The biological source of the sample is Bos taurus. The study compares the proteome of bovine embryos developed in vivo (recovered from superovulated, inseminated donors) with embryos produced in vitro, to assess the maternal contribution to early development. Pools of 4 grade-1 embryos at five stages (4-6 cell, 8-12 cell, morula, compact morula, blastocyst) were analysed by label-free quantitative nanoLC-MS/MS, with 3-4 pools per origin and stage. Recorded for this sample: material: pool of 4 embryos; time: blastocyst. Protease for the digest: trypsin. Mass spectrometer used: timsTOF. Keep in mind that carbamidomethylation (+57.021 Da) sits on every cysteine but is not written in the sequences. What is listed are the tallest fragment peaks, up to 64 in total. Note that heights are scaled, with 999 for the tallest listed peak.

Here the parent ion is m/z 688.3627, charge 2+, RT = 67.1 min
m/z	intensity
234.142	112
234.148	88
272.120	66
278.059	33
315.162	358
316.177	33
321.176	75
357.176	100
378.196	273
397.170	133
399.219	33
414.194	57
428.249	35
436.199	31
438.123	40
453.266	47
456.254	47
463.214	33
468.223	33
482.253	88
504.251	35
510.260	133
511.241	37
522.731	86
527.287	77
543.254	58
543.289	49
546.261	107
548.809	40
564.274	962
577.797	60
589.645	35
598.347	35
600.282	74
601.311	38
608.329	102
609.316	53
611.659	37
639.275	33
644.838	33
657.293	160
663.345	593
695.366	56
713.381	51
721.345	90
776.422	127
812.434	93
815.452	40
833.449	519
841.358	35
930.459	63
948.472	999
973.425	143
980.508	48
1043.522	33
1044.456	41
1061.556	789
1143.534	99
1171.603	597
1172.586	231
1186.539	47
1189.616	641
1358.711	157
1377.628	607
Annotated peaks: 234.142 is y2, 315.162 is b3, 321.176 is y3, 357.176 is int. QLD, 378.196 is y4, 399.219 is int. LDGL, 414.194 is int. QLDG, 428.249 is b4, 546.261 is y5-H2O, 564.274 is y5, 644.838 is y12^2+, 663.345 is y6, 695.366 is b7-H2O, 713.381 is b7, 776.422 is y7, 812.434 is b8, 815.452 is y8-H2O, 833.449 is y8, 930.459 is y9-H2O, 948.472 is y9, 980.508 is b9-H2O, 1061.556 is y10, 1171.603 is y11-H2O, 1172.586 is y11-NH3, 1189.616 is y11
Sequence: SVQLDGLVWGSSK
Confidence in the match: confident, 99%
Formula: C61H98N16O20
Precursor error: -2.5 ppm
Cleavages seen: 11 of 12
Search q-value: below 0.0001
Observed mass: 1374.711 Da
Order not shown by the fragments: S12-K13